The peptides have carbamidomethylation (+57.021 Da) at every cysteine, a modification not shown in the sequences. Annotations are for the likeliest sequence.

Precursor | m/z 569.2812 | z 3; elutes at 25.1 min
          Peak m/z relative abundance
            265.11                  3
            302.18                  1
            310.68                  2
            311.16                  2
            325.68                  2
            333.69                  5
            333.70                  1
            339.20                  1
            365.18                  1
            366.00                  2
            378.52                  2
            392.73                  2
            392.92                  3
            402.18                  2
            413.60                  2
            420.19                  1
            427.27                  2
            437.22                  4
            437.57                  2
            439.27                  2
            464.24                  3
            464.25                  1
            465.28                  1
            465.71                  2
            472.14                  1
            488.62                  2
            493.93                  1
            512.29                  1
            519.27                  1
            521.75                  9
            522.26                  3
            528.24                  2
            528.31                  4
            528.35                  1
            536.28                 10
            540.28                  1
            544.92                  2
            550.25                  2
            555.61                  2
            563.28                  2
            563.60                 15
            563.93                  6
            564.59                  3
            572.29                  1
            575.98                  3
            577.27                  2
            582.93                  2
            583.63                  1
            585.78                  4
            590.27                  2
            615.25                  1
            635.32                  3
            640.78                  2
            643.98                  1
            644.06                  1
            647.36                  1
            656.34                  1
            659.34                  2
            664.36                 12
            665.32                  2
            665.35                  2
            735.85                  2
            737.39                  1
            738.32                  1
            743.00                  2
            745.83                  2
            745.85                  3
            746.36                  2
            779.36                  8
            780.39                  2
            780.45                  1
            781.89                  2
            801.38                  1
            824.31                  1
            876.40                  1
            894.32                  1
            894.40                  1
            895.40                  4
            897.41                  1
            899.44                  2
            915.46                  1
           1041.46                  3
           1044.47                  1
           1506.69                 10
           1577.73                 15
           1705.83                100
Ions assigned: y3-17 at 420.19; b4 at 427.27; y3 at 437.22; b8^2 at 464.24; b9^2 at 521.75; b5 at 528.31; y4 at 536.28; p-18^3 at 563.28; p-17^3 at 563.60; b11-17^2 at 577.27; b11^2 at 585.78; b12^2 at 635.32; b6-18 at 647.36; y7 at 779.36; y8-18 at 876.40; y8 at 894.40; y9 at 1041.46; y13 at 1506.69; y14 at 1577.73; p at 1705.83
Interpretation: KAQVTHFDDGAVFDR
Reliability: near certain, 99%
Also possible: none
Modifications: none | Precursor error: -0.1 ppm | Explained intensity: 59% | Bond coverage: 10 of 14 | From protein: ABC-type sulfate transport system, periplasmic component (CCNA_00288, A0A0H3C475) | Location: 330-344 | Order not shown by the fragments: Q3-V4, G10-A11, F13-R15

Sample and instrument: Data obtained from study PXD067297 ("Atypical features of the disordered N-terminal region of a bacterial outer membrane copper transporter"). Organism: Caulobacter vibrioides NA1000. Protease used: trypsin. The measurements were made on timsTOF Pro.